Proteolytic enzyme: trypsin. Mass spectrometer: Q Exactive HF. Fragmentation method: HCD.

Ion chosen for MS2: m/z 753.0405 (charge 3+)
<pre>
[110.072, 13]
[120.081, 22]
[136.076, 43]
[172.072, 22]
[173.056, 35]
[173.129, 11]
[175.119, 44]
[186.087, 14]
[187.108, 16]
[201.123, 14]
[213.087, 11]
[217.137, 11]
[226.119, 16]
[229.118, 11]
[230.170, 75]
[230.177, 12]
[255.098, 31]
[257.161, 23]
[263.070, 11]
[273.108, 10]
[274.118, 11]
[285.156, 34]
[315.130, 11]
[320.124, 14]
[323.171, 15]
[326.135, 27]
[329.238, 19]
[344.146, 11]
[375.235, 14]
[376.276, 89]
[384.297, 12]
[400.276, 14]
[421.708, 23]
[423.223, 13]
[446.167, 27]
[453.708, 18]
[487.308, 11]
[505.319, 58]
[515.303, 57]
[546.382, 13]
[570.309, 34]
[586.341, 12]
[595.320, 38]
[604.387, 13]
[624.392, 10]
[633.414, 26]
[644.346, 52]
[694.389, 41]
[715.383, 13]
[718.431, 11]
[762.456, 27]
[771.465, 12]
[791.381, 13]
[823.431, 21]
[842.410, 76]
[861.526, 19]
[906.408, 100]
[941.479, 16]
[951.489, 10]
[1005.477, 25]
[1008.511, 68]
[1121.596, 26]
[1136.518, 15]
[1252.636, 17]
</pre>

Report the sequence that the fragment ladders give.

Precursor at m/z 753.0405 and 3+, hence neutral mass 2256.100 Da.

y series | from C-terminus | start H2O + H+ (19.018):
y1 175.119: +156.101 = R
y3 375.235: +200.116 = perhaps L/I + S, or T + V (order unknown)
y5 595.320: +220.085 = perhaps G + Y (order unknown)
y6 694.389: +99.069 = V
y7 823.431: +129.042 = E
y8 951.489: +128.058 = Q
y9 1008.511: +57.022 = G
y10 1121.596: +113.085 = L/I
y11 1252.636: +131.040 = M
Delta (MH+ - last y): 1004.47 = a gap of unknown composition

The b ladder begins at 1.007 (a proton) and is read from the N-terminus:
b1 329.238: +328.231 = V with the terminal +229.16
b2 400.276: +71.038 = A
b3 515.303: +115.027 = D
b4 644.346: +129.043 = E
b5 791.381: +147.035 = M(+15.99)
b6 906.408: +115.027 = D
b7 1005.477: +99.069 = V
b8 1136.518: +131.041 = M

Result: [TMT6plex]-VADEM[Oxidation]DVMLGQEV(220.085 Da)(200.116 Da)R, incomplete where a mass is shown. L = Leu or Ile.

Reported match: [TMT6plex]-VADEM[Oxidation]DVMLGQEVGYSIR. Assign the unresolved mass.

GY weighs 220.085, for the gap of 220.085.
SI weighs 200.116, for the gap of 200.116.
Total: 2256.097 Da calculated, 2256.100 Da from the precursor.

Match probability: 0.99
Labelled peaks:
906.41 → b6
842.41 → b6-CH4SO
230.17 → cleaved tag
1008.51 → y9
515.30 → b3
644.35 → b4
175.12 → y1
136.08 → Imm-Y
694.39 → y6
595.32 → y5
1121.60 → y10
1005.48 → b7
823.43 → y7
329.24 → b1
1252.64 → y11
941.48 → b7-CH4SO
1136.52 → b8
375.24 → y3
400.28 → b2
791.38 → b5
315.13 → internal GQE
487.31 → a3
951.49 → y8